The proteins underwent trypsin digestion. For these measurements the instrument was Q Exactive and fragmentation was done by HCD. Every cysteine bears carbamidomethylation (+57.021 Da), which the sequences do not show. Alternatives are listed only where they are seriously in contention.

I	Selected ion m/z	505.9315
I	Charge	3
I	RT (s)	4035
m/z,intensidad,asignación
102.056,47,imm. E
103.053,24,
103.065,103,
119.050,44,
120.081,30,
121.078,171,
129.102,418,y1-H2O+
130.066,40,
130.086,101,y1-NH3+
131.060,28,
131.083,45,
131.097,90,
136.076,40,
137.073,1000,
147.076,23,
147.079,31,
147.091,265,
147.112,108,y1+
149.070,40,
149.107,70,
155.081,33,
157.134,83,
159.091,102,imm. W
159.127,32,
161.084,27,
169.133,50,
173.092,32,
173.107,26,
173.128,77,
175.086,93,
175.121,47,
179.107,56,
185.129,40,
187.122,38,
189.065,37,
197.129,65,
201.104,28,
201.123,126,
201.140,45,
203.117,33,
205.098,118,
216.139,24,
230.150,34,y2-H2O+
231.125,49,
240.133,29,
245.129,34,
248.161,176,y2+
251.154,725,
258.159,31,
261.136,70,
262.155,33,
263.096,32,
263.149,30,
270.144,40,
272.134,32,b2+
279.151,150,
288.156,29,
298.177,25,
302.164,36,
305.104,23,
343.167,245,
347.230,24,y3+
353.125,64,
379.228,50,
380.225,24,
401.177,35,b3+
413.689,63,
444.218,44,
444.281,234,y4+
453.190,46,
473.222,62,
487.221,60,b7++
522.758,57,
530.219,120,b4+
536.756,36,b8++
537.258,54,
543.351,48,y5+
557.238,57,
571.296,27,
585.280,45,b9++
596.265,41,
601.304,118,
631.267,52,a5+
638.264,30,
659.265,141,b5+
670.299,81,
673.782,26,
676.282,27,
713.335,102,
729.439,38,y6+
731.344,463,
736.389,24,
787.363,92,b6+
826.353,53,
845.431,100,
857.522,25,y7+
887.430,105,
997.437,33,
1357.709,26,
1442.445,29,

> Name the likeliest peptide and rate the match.
RDEEEKWVPVTK (0.99)

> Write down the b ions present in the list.
b2, b3, b4, b5, b6, b7, b8 and b9.

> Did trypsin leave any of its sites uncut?
No cut occurred after R1 and K6, so the count is 2.